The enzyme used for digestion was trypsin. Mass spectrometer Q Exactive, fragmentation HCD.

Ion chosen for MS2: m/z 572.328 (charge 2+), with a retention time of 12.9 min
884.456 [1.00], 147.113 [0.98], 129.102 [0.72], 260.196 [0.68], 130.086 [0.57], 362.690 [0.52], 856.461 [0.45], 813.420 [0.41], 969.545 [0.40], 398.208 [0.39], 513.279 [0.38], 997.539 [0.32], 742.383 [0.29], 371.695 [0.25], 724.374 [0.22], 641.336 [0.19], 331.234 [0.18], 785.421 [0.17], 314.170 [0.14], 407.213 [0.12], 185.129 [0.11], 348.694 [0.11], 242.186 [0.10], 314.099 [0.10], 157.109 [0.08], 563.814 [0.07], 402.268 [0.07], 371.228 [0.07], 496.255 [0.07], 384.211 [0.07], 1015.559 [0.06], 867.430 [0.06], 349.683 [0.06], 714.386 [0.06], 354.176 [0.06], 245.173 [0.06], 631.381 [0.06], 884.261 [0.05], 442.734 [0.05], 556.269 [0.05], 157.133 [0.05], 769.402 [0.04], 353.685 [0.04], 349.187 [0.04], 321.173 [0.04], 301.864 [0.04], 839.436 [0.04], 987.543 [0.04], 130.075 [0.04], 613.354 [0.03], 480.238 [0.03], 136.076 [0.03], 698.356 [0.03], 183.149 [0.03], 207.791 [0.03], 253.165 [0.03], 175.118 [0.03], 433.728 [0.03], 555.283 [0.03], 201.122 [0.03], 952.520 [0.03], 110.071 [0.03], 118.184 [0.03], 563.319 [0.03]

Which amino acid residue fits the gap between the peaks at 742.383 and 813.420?
The spacing comes out at 71.037. That corresponds to alanine (A), residue mass 71.037.

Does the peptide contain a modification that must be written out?
None.

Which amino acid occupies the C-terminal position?
Lysine, written K.

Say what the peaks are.
147.113 [y1 +K], 260.196 [y2 +L], 331.234 [y3 +A], 402.268 [y4 +A], 631.381 [y6 +QT], 987.543 [y10], 513.279 [b5], 641.336 [b6 +Q], 321.173 [b6²⁺], 742.383 [b7 +T], 371.695 [b7²⁺], 813.420 [b8 +A], 407.213 [b8²⁺], 884.456 [b9 +A], 442.734 [b9²⁺], 997.539 [b10 +L], 129.102 [y1-H2O], 130.086 [y1-NH3], 242.186 [y2-H2O], 785.421 [y8-H2O], 253.165 [b2-NH3], 496.255 [b5-NH3], 724.374 [b7-H2O], 362.690 [b7-H2O²⁺], 398.208 [b8-H2O²⁺], 867.430 [b9-NH3], 433.728 [b9-H2O²⁺], 714.386 [a7], 856.461 [a9], 969.545 [a10], 563.319 [p-H2O²⁺], 563.814 [p-NH3²⁺], 157.133 [int(LA-CO)], 185.129 [int(LA)]

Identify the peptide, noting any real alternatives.
RLAGDQTAALK, secure, 99%

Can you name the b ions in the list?
b5, b6, b7, b8, b9 and b10.